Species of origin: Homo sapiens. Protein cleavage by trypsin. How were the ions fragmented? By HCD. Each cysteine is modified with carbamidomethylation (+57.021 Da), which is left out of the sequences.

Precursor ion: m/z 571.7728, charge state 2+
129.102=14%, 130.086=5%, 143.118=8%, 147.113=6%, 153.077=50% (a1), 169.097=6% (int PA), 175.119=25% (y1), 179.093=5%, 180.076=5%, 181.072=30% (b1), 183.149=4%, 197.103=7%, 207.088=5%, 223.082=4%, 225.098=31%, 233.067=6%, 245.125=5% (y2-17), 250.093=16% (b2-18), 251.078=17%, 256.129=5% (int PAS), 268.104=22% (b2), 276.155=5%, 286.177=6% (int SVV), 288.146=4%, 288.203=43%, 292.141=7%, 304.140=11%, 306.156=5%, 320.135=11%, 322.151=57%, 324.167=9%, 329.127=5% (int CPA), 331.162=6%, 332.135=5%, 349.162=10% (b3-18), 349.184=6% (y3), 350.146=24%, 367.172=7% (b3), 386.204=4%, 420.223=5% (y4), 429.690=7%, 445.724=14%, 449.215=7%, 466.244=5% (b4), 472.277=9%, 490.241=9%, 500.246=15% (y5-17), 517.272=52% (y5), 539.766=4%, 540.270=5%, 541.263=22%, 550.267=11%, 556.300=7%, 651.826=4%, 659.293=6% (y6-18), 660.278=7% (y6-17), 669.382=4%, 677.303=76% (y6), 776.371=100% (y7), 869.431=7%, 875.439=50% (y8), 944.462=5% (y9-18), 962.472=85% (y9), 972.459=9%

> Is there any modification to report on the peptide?
Yes, modified as follows: carbamylation on the N-terminus.

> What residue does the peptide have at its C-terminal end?
Arginine (R)

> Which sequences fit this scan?
- [+43.0058]-HSVVCPASSR (99%)

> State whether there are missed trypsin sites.
None present.

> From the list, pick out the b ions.
b1, b2, b3 and b4.

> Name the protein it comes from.
Lymphocyte antigen 6D (LY6D, Q14210), residues 34 to 43.